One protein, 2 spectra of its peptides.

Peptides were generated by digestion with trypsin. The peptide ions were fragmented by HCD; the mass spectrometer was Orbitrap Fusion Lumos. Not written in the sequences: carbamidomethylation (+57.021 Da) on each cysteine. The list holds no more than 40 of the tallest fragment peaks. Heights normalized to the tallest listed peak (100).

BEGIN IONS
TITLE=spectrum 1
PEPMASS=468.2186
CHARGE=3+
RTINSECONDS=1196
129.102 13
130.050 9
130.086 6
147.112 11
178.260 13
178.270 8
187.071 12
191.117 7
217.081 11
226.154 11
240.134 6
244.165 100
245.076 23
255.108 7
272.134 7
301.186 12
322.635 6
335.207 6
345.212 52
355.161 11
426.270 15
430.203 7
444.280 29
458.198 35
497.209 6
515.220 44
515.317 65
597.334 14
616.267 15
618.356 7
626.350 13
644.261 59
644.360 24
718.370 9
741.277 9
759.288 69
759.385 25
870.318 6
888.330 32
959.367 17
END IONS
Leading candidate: DRGEGEDEAVTPK
Posterior probability: 0.99
Peak labels:
ion	m/z
y2	244.165
b7	759.288
y5	515.317
b6	644.261
y3	345.212
b5	515.220
b4	458.198
b8	888.330
y4	444.280
y7	759.385
y6	644.360
internal-ED	245.076
b9	959.367
y4-18	426.270
a6	616.267
y1-18	129.102
y6-18	626.350
internal-GE	187.071
internal-ED-28	217.081
y2-18	226.154
y1	147.112
b7-18	741.277
a4	430.203
b2-17	255.108
b2	272.134
y1-17	130.086
b8-18	870.318
b6^2	322.635
b5-18	497.209

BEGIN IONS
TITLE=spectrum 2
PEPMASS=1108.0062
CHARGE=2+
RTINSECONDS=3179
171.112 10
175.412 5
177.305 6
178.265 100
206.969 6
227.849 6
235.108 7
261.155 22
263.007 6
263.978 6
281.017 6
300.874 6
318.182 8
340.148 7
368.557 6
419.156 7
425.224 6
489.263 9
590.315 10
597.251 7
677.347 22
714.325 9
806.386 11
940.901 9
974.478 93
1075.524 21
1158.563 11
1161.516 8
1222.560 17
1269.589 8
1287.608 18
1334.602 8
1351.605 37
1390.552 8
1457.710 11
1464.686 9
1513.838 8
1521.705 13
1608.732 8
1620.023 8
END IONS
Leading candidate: GLFSSDSGIEM[Oxidation]TPAESTEVNK
Posterior probability: 0.99
Peak labels:
ion	m/z
y9	974.478
y12	1351.605
y2	261.155
y6	677.347
y10	1075.524
y12-64	1287.608
y11	1222.560
y14	1521.705
y11-64	1158.563
y7	806.386
y14-64	1457.710
y5	590.315
b2	171.112
y4	489.263
y13	1464.686
y18-17^2	940.901
y15	1608.732
b3	318.182
internal-FS	235.108

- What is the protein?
  Reticulon (RTN1, A0A096NVF6, Papio anubis).

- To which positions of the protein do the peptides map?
  DRGEGEDEAVTPK (24-36), GLFSSDSGIEMTPAESTEVNK (160-180).

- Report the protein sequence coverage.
  34 out of 776 residues (4%).